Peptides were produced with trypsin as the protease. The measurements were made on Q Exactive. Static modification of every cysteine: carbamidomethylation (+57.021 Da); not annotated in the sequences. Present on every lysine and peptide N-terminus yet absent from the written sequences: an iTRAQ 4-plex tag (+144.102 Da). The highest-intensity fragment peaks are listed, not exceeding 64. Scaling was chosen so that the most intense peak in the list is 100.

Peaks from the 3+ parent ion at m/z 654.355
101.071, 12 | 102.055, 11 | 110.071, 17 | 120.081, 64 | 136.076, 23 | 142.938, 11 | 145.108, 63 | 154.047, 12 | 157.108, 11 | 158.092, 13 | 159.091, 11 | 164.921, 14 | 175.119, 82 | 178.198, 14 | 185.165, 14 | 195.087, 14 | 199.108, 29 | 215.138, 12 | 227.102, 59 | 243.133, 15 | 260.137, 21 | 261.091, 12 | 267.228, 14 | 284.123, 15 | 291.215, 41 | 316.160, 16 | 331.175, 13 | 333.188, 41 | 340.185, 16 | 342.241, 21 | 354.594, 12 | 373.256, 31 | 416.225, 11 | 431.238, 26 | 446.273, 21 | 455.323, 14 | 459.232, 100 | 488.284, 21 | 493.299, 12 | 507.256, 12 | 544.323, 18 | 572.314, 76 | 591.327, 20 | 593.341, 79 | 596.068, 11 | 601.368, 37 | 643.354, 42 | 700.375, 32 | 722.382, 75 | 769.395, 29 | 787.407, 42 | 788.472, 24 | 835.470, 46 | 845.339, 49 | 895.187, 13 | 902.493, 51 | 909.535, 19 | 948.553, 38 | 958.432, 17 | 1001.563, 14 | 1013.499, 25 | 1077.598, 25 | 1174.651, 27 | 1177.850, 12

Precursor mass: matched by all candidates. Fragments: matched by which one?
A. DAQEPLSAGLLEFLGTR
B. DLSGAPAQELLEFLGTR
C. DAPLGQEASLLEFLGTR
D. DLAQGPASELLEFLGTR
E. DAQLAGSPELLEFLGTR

Candidate E: DAQLAGSPELLEFLGTR. Matches among the b and y ions: 11 for A, 10 for B, 10 for C, 11 for D and 17 for E.

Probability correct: 0.99
Labelled peaks:
  101.071 imm(Q)
  102.055 imm(E)
  120.081 imm(F)
  145.108 intact tag
  157.108 y1-H2O
  158.092 y1-NH3
  175.119 y1
  199.108 PE-CO internal
  215.138 EL-CO internal
  227.102 PE internal
  243.133 EL internal
  260.137 b1
  316.160 y3-NH3
  331.175 b2
  333.188 y3
  340.185 PEL internal
  431.238 a3
  446.273 y4
  459.232 b3
  544.323 a4
  572.314 b4
  593.341 y5
  643.354 b5
  700.375 b6
  722.382 y6
  769.395 b7-H2O
  787.407 b7
  835.470 y7
  948.553 y8
  1013.499 b9
  1077.598 y9
  1174.651 y10